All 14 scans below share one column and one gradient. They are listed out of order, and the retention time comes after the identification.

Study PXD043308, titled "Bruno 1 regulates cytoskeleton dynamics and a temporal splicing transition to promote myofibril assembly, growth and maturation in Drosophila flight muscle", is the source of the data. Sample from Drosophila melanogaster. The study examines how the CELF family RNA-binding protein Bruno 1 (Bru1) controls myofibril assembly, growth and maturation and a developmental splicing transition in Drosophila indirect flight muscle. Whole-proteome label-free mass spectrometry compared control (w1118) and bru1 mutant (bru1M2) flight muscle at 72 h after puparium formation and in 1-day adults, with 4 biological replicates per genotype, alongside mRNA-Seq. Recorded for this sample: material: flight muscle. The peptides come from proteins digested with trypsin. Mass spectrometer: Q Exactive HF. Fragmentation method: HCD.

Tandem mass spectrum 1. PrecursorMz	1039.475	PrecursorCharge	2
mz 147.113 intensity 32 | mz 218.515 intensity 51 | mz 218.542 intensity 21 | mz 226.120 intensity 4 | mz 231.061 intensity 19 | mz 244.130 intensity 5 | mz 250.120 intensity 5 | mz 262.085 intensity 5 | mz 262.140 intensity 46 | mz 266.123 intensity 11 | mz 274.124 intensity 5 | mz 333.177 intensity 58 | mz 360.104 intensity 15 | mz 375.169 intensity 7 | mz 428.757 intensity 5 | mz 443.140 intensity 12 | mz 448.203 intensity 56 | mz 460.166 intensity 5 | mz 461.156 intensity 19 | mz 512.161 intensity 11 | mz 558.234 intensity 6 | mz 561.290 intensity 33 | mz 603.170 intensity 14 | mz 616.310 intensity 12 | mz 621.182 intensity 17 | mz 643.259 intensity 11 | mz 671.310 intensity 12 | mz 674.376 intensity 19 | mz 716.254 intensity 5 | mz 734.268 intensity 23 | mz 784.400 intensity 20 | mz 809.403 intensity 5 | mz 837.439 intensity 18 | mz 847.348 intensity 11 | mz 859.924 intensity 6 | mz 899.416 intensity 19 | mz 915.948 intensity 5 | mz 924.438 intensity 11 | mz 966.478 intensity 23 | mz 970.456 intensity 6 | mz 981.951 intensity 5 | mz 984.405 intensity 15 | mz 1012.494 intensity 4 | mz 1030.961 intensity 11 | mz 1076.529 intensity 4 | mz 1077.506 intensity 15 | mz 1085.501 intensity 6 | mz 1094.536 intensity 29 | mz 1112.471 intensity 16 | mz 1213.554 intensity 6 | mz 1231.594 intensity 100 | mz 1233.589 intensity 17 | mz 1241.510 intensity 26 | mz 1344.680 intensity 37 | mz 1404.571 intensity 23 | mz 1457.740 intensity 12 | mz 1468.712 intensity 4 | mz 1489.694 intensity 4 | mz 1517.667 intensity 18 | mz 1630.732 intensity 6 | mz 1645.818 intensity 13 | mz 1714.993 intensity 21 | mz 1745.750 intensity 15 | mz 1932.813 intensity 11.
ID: DDETC(cam)LIHQEYLLDADK [99%]
Annotated peaks: y(1) (147.11); b(2) (231.06); y(2)-H2O (244.13); int. TC(cam) (262.09); y(2) (262.14); int. HQ (266.12); int. C(cam)L (274.12); y(3) (333.18); b(3) (360.10); int. TC(cam)L (375.17); b(4)-H2O (443.14); y(4) (448.20); b(4) (461.16); int. HQEY (558.23); y(5) (561.29); b(5)-H2O (603.17); y(10) 2+ (616.31); b(5) (621.18); y(6) (674.38); b(6)-H2O (716.25); b(6) (734.27); y(13) 2+ (809.40); y(7) (837.44); b(7) (847.35); y(14) 2+ (859.92); y(15) 2+ (924.44); y(8) (966.48); y(16) 2+ (981.95); b(8) (984.41); prec-NH3 2+ (1030.96); y(9)-H2O (1076.53); y(9)-NH3 (1077.51); y(9) (1094.54); b(9) (1112.47); y(10) (1231.59); b(10) (1241.51); y(11) (1344.68); b(11) (1404.57); y(12) (1457.74); b(12) (1517.67); b(13) (1630.73); b(14) (1745.75)
Elution time: 59.0 minutes

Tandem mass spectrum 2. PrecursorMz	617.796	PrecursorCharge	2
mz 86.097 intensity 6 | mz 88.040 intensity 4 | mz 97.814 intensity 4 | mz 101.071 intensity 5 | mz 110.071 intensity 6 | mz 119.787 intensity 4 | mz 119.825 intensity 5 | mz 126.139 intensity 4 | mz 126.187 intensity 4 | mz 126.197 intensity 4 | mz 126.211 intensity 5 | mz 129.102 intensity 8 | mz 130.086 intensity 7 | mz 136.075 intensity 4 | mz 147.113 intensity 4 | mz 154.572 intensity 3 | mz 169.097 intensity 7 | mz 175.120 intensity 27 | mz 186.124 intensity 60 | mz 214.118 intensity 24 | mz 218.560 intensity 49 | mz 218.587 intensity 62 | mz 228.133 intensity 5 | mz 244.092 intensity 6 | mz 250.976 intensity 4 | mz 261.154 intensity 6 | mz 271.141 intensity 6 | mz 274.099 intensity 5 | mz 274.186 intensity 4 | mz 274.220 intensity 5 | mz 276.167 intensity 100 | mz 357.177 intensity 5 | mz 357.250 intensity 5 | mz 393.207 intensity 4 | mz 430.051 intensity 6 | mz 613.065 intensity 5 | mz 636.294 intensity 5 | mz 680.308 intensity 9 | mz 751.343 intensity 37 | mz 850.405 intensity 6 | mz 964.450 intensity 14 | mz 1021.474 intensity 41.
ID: NVGNVASSMAER [99%]
Annotated peaks: y(1) (175.12); a(2) (186.12); b(2) (214.12); b(3) (271.14); y(6) (680.31); y(7) (751.34); y(8) (850.41); y(9) (964.45); y(10) (1021.47)
Elution time: 41.1 minutes

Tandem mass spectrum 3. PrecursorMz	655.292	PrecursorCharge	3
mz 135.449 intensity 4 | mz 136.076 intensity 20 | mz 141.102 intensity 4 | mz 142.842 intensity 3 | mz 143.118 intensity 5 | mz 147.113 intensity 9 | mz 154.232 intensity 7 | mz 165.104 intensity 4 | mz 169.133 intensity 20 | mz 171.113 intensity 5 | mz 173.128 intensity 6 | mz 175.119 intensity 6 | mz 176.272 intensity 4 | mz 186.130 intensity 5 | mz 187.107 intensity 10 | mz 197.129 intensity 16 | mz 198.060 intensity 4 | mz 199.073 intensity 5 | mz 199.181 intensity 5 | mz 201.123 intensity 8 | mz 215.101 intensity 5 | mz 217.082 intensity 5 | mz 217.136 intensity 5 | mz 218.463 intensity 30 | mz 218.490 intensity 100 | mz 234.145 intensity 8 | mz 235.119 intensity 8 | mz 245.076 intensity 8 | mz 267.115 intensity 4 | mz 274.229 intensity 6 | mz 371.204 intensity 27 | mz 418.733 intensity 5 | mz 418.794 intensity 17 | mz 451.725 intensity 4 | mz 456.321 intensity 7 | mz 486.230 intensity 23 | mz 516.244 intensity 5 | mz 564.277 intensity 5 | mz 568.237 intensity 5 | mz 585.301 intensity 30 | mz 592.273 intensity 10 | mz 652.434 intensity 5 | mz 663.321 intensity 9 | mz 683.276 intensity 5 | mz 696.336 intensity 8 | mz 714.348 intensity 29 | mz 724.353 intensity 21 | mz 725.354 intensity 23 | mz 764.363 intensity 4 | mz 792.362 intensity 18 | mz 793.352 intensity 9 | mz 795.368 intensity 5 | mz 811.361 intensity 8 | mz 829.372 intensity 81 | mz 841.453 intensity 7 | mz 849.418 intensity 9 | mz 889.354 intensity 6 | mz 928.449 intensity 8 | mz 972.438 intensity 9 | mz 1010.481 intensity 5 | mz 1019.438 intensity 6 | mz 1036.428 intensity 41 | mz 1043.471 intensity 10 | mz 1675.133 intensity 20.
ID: FPSM(ox)LAEEDVDEVDHSK [99%]
Annotated peaks: y(1) (147.11); int. DV-CO (187.11); int. DV (215.10); int. ED-CO (217.08); a(2) (217.14); y(2) (234.15); int. ED (245.08); y(3) (371.20); y(4) (486.23); y(5) (585.30); b(5) (592.27); b(6) (663.32); y(6)-H2O (696.34); y(6) (714.35); a(7) (764.36); b(7) (792.36); y(7)-H2O (811.36); y(7) (829.37); y(8) (928.45); b(9)-CH4SO (972.44); b(9) (1036.43); y(9) (1043.47)
Elution time: 52.3 minutes

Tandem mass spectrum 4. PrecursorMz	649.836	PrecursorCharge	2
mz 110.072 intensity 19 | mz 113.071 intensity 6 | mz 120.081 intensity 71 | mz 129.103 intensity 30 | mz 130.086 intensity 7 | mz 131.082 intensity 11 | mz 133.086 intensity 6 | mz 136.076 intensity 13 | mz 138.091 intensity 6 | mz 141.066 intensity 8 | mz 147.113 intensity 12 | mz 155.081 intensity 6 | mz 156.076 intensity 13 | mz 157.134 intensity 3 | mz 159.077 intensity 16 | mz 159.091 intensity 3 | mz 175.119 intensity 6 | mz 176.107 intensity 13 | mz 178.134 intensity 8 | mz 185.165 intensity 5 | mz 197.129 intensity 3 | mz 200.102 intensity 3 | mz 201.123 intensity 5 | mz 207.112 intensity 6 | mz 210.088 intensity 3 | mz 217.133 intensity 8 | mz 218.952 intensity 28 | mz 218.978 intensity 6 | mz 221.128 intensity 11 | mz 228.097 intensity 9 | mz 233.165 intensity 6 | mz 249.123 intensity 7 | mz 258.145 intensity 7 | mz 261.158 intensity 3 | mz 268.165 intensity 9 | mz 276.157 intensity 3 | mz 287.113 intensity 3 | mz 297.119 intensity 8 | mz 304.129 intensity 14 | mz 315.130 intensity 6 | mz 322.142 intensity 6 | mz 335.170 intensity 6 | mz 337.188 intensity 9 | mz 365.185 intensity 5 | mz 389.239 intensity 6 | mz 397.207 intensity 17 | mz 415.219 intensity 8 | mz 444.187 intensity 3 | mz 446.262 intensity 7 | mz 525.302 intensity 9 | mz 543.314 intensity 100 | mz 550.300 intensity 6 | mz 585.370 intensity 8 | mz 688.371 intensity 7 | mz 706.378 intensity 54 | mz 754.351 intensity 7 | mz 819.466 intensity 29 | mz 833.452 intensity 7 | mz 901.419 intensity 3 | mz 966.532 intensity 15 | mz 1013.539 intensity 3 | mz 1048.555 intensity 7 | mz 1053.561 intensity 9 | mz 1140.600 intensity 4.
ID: GTSSFLYPGLEK [99%]
Annotated peaks: immonium F (120.08); y(1)-H2O (129.10); y(1)-NH3 (130.09); a(2) (131.08); immonium Y (136.08); b(2)-H2O (141.07); y(1) (147.11); int. PG (155.08); b(2) (159.08); b(3)-H2O (228.10); int. FL-CO (233.17); y(2)-H2O (258.15); int. FL (261.16); int. PGL (268.17); y(2) (276.16); int. SSF-H2O (304.13); b(4)-H2O (315.13); int. SSF (322.14); y(3) (389.24); int. PGLE (397.21); y(4) (446.26); y(5)-H2O (525.30); y(5) (543.31); y(6)-H2O (688.37); y(6) (706.38); y(7) (819.47); y(8) (966.53); y(9) (1053.56); y(10) (1140.60)
Elution time: 55.8 minutes

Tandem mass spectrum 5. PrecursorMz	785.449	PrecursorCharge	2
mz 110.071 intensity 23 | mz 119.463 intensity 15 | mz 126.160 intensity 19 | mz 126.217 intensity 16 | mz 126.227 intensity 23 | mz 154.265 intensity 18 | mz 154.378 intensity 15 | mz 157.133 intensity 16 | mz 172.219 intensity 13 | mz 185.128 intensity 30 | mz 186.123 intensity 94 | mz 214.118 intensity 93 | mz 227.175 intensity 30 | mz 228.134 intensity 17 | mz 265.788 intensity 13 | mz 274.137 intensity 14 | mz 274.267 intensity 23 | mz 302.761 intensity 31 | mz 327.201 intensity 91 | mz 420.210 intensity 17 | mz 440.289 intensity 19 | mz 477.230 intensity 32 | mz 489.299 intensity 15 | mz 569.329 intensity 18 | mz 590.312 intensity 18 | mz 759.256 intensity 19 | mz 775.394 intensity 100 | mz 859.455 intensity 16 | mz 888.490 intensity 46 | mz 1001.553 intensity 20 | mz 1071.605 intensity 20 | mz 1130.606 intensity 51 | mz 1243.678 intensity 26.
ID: NVLLELLGQLGSADK [99%]
Annotated peaks: a(2) (186.12); b(2) (214.12); int. LL (227.18); b(3) (327.20); y(4) (420.21); b(4) (440.29); y(5) (477.23); b(5) (569.33); y(6) (590.31); y(8) (775.39); y(9) (888.49); y(10) (1001.55); y(11) (1130.61); y(12) (1243.68)
Elution time: 84.6 minutes

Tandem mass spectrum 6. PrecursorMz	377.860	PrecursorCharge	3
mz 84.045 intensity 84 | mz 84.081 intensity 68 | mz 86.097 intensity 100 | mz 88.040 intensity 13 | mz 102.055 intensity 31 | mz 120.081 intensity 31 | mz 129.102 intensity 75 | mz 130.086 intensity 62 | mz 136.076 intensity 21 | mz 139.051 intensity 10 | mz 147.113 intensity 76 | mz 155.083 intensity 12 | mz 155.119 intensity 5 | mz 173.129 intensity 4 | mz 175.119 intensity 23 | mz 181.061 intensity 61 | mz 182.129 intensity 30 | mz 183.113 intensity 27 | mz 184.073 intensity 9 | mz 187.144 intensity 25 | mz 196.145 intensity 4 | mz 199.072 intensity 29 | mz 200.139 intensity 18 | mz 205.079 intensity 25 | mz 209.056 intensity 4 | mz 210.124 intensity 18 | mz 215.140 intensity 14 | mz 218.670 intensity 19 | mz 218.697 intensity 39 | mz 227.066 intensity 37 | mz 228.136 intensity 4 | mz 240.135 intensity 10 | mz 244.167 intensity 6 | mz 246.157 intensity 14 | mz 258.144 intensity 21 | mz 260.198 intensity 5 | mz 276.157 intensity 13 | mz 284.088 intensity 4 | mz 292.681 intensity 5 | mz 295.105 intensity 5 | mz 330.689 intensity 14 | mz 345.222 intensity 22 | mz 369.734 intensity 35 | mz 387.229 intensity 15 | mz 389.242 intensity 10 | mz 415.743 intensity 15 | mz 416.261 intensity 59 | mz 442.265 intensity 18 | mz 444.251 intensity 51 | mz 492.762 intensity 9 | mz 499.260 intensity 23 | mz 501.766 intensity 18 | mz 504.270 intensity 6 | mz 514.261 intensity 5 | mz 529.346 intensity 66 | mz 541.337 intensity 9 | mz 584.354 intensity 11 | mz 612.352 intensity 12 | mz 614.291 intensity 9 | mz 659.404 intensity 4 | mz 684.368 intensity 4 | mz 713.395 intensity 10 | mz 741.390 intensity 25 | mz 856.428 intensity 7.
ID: EDGGIRDIEK [99%]
Annotated peaks: immonium E-H2O (84.05); immonium K-NH3 (84.08); immonium L/I (86.10); immonium D (88.04); a(1) (102.06); y(1)-H2O (129.10); y(1)-NH3 (130.09); y(1) (147.11); b(2)-H2O (227.07); int. GGI (228.14); y(2)-H2O (258.14); y(2) (276.16); b(3)-H2O (284.09); y(5) 2+ (330.69); y(6) 2+ (387.23); y(3) (389.24); y(7) 2+ (415.74); y(8) 2+ (444.25); y(9)-H2O 2+ (492.76); y(9) 2+ (501.77); y(4) (504.27); int. RDIE (514.26); b(8) (856.43)
Elution time: 33.8 minutes

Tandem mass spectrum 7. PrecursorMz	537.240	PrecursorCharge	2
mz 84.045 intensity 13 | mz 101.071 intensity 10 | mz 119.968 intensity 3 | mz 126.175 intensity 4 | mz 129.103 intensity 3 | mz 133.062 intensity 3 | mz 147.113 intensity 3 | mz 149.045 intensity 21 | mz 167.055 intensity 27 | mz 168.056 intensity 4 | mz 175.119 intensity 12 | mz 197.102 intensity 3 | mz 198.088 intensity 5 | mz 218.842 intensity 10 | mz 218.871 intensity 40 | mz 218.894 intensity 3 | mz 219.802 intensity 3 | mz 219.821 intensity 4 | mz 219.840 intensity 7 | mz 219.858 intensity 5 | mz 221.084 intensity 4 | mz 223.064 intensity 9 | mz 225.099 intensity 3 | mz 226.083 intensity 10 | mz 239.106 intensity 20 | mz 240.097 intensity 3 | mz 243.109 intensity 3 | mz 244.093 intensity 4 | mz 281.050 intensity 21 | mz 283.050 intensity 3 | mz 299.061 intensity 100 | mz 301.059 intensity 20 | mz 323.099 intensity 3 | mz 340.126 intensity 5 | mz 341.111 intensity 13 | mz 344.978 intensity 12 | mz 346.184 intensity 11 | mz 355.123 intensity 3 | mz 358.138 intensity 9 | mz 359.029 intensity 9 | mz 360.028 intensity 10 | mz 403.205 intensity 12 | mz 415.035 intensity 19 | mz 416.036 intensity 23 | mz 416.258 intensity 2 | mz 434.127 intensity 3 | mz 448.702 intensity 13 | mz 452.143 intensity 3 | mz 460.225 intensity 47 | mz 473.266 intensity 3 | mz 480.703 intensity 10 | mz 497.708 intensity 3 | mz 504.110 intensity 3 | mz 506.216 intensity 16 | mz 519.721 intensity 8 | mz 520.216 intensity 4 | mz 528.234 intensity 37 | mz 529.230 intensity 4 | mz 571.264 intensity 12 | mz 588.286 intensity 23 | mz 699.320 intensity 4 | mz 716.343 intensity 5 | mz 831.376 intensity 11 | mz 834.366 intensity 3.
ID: QNDQQGGGGGR [99%]
Annotated peaks: immonium Q-NH3 (84.05); a(1) (101.07); y(1) (175.12); b(2)-H2O (225.10); b(2)-NH3 (226.08); b(2) (243.11); b(3)-H2O (340.13); b(3)-NH3 (341.11); y(4) (346.18); b(3) (358.14); y(5) (403.21); y(6) (460.23); prec-H2O 2+ (528.23); y(7)-NH3 (571.26); y(7) (588.29); y(8)-NH3 (699.32); y(8) (716.34); y(9) (831.38)
Elution time: 12.2 minutes

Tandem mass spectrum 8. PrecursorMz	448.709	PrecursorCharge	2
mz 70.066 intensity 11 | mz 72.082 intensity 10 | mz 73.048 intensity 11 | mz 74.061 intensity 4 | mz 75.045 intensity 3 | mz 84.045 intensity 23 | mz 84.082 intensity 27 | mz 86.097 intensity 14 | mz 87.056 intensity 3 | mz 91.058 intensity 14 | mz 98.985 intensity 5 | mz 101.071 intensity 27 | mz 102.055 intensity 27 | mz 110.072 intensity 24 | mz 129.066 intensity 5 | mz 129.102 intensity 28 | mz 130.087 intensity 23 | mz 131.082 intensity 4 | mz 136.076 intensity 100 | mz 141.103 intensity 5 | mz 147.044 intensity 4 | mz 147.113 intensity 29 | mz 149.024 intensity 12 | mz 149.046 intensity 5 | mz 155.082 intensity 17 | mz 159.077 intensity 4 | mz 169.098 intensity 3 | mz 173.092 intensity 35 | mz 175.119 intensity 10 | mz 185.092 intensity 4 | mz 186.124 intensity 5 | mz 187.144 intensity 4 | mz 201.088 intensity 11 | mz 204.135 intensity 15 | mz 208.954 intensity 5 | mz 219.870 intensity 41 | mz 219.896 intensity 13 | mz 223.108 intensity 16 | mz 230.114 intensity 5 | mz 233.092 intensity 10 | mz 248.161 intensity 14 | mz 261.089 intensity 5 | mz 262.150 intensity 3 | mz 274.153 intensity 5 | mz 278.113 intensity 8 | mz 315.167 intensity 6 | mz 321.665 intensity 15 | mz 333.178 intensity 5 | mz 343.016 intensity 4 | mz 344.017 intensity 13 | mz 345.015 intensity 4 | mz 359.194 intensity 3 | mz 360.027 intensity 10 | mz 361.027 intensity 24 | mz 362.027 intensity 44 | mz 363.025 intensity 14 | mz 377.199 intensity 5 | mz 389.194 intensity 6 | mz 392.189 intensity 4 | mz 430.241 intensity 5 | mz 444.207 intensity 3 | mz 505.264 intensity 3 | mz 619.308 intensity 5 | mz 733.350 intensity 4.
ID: YNNQETK [99%]
Annotated peaks: immonium T (74.06); immonium E-H2O (84.05); immonium K-NH3 (84.08); immonium N (87.06); immonium Q (101.07); immonium E (102.06); y(1)-H2O (129.10); y(1)-NH3 (130.09); immonium Y (136.08); y(1) (147.11); y(2) (248.16); b(2)-NH3 (261.09); b(2) (278.11); y(3)-H2O (359.19); y(4) (505.26); y(5) (619.31); y(6) (733.35)
Elution time: 15.8 minutes

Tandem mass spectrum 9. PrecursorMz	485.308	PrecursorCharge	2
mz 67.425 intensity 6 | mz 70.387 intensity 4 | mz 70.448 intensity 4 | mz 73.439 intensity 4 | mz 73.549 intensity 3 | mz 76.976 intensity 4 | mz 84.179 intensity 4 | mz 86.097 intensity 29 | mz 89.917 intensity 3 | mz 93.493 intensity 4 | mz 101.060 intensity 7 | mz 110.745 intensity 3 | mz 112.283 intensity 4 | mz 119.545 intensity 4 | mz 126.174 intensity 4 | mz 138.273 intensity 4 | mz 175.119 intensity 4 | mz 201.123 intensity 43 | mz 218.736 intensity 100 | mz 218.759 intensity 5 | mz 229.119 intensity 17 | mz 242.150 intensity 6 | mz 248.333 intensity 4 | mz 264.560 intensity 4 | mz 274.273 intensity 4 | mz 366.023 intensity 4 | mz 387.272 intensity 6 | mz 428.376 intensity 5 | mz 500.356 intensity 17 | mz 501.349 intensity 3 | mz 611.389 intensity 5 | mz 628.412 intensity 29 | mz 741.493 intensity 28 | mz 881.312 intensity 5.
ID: DILQLLVR [99%]
Annotated peaks: immonium L/I (86.10); y(1) (175.12); a(2) (201.12); b(2) (229.12); int. LQ (242.15); y(3) (387.27); y(4) (500.36); y(5)-NH3 (611.39); y(5) (628.41); y(6) (741.49)
Elution time: 71.9 minutes

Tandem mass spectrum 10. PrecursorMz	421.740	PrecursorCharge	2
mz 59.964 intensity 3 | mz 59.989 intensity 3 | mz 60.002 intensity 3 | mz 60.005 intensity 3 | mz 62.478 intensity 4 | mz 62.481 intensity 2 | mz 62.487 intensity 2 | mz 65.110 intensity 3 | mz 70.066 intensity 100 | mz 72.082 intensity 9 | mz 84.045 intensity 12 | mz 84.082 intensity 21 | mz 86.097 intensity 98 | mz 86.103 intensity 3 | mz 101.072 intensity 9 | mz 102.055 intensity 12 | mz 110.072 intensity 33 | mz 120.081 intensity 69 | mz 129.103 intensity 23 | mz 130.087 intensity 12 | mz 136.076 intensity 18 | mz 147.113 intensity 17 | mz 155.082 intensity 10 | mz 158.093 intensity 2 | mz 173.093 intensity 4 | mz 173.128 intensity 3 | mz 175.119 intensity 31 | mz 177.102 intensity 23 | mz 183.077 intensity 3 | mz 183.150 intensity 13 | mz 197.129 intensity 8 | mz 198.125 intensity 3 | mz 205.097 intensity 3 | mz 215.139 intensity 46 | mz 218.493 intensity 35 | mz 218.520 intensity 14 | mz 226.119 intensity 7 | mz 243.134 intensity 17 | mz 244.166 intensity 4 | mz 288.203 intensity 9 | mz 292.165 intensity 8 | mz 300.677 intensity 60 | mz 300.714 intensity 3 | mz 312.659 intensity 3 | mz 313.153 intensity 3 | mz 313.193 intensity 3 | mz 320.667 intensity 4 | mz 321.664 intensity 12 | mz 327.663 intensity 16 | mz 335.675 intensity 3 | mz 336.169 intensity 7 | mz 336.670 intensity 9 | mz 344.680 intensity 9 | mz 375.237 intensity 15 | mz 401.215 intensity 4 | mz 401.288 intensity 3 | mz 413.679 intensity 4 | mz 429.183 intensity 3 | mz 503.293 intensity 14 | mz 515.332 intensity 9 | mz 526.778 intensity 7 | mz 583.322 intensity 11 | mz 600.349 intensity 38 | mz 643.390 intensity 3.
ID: LEPQSIR [98%]
Annotated peaks: immonium P (70.07); immonium E-H2O (84.05); immonium L/I (86.10); immonium Q (101.07); immonium E (102.06); y(1)-NH3 (158.09); y(1) (175.12); int. PQ-CO (198.13); a(2) (215.14); int. PQ (226.12); b(2) (243.13); y(2) (288.20); y(5)-NH3 2+ (292.17); y(5) 2+ (300.68); int. PQS (313.15); y(3) (375.24); y(4) (503.29); y(5)-NH3 (583.32); y(5) (600.35)
Elution time: 34.2 minutes

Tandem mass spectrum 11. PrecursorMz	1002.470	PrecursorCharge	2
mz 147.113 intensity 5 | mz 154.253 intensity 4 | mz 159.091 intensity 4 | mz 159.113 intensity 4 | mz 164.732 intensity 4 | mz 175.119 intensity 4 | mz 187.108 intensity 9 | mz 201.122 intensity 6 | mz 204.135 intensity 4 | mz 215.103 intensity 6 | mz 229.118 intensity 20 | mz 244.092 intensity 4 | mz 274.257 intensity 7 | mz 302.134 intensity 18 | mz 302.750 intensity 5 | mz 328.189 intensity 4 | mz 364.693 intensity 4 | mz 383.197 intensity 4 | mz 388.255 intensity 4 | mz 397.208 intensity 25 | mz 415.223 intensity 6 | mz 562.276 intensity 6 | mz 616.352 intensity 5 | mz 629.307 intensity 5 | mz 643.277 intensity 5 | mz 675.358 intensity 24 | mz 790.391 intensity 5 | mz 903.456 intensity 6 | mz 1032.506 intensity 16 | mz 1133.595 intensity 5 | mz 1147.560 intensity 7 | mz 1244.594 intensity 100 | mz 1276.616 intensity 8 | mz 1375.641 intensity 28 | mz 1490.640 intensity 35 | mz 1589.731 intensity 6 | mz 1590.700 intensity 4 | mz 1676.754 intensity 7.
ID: LDVSVDMPDELDLSNWR [99%]
Annotated peaks: immonium W (159.09); int. VS-CO (159.11); y(1) (175.12); int. VS (187.11); a(2) (201.12); int. DV (215.10); b(2) (229.12); int. DVS (302.13); b(3) (328.19); b(4)-H2O (397.21); b(4) (415.22); y(4) (562.28); b(6) (629.31); y(5) (675.36); y(6) (790.39); y(7) (903.46); y(8) (1032.51); y(9) (1147.56); y(10) (1244.59); y(11) (1375.64); y(12) (1490.64); y(13) (1589.73); y(14) (1676.75)
Elution time: 74.1 minutes

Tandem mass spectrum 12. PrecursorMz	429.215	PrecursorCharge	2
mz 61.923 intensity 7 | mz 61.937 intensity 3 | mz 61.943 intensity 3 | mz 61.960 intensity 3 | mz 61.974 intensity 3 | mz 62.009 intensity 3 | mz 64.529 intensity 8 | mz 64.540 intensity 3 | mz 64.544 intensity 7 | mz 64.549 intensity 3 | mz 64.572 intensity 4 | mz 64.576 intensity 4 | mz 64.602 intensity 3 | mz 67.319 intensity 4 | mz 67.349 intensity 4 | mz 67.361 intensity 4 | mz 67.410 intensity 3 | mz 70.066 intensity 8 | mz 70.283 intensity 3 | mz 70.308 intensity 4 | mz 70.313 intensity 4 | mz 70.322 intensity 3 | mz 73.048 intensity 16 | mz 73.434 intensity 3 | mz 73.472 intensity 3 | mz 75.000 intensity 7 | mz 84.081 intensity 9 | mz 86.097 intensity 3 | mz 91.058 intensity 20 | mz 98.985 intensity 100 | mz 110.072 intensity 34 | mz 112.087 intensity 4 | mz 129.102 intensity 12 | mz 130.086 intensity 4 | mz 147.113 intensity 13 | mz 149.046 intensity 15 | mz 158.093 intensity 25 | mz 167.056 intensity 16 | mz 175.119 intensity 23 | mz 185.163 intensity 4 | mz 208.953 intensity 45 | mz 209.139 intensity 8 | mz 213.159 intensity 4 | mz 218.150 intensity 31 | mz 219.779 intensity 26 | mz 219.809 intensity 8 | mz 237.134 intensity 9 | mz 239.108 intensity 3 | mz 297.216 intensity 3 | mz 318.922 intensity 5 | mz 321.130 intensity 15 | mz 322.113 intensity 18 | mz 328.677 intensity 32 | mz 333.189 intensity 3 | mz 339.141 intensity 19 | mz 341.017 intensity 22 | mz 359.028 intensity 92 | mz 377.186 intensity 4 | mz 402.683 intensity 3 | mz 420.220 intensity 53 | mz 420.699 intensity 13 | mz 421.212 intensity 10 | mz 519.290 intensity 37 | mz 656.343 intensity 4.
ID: SNHVSASR [99%]
Annotated peaks: immonium H (110.07); immonium R-NH3 (112.09); y(1)-NH3 (158.09); y(1) (175.12); b(3)-H2O (321.13); b(3)-NH3 (322.11); y(6) 2+ (328.68); y(3) (333.19); b(3) (339.14); y(7)-NH3 2+ (377.19); y(4) (420.22); prec-NH3 2+ (420.70); y(5) (519.29); y(6) (656.34)
Elution time: 15.1 minutes

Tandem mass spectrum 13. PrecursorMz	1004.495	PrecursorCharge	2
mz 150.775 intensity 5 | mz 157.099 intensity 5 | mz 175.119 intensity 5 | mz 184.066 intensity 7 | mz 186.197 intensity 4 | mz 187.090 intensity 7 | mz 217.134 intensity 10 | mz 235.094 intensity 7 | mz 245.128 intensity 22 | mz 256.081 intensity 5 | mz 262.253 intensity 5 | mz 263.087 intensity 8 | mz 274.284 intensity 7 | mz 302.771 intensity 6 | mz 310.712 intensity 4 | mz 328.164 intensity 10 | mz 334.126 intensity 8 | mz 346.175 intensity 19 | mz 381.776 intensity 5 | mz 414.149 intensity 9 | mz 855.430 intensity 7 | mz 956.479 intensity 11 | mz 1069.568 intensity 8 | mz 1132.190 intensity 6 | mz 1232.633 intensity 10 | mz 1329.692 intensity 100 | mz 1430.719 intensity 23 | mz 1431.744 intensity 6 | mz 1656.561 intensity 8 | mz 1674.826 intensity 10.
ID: MMAPFTPYLTEYIFQR [99%]
Annotated peaks: y(1) (175.12); int. PF-CO (217.13); a(2) (235.09); int. PF (245.13); b(2) (263.09); int. PFT-H2O (328.16); b(3) (334.13); int. PFT (346.18); y(6) (855.43); y(7) (956.48); y(8) (1069.57); y(9) (1232.63); y(10) (1329.69); y(11) (1430.72); y(13) (1674.83)
Elution time: 81.9 minutes

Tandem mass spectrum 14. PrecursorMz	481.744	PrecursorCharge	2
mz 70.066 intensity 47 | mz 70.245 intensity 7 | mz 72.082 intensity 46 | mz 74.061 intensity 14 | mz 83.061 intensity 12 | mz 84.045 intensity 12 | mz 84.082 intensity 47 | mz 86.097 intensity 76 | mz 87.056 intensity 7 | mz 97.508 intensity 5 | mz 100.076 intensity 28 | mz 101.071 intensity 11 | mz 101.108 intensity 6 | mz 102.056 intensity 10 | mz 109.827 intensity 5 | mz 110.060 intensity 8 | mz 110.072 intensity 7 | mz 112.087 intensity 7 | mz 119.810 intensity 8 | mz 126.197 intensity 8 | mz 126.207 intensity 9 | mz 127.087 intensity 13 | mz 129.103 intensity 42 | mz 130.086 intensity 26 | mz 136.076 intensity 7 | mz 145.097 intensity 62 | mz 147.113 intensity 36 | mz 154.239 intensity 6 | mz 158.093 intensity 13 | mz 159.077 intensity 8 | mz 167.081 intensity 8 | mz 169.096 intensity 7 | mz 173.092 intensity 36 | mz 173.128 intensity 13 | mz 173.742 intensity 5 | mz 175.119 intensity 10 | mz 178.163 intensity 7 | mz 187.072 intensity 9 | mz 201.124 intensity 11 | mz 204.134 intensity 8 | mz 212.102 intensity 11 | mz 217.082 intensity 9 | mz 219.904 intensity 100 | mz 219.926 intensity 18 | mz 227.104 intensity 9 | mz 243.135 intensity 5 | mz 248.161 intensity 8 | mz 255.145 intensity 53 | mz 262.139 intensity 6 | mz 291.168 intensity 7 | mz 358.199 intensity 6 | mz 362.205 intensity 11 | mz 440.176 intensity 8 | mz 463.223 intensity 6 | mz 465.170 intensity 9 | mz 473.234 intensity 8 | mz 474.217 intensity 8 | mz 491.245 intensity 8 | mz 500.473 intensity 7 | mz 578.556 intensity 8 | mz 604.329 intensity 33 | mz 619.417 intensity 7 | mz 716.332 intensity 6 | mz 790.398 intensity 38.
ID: ATGELENTK [99%]
Annotated peaks: immonium T (74.06); immonium E-H2O (84.05); immonium K-NH3 (84.08); immonium L/I (86.10); immonium N (87.06); immonium K (101.11); immonium E (102.06); y(1)-H2O (129.10); y(1)-NH3 (130.09); a(2) (145.10); y(1) (147.11); b(2) (173.09); b(3)-H2O (212.10); y(2) (248.16); y(3) (362.21); prec-NH3 2+ (473.23); y(4)-NH3 (474.22); y(4) (491.25); y(5) (604.33); y(7) (790.40)
Elution time: 19.7 minutes